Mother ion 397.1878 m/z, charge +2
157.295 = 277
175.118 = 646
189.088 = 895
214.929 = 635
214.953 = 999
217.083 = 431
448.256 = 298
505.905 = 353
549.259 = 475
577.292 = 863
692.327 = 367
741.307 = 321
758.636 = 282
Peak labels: y1 = 175.12; a2 = 189.09; b2 = 217.08; y4 = 448.26; y5 = 577.29; y6 = 692.33
Top hit: TDESSVR
Confidence in the match: 0.99
Alternatives: -
Formula: C30H52N10O15
Intensity explained: 51%
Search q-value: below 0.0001
Species: Mycobacterium tuberculosis
Measured neutral mass: 792.361 Da

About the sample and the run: The specimen is from Mycobacterium tuberculosis. Cells grown statically in Middlebrook 7H9 with OADC, bead-beating lysis, SDS/DTT, 1D SDS-PAGE, in-gel trypsin digestion (fractionated or total load), C18 cleanup; nano-LC C18 with Q Exactive HF, data-dependent top-25 HCD. Sample conditions: material: cells; medium: Middlebrook 7H9 with OADC; extract: whole-cell lysate, in-gel trypsin digest. The peptides result from digestion with trypsin.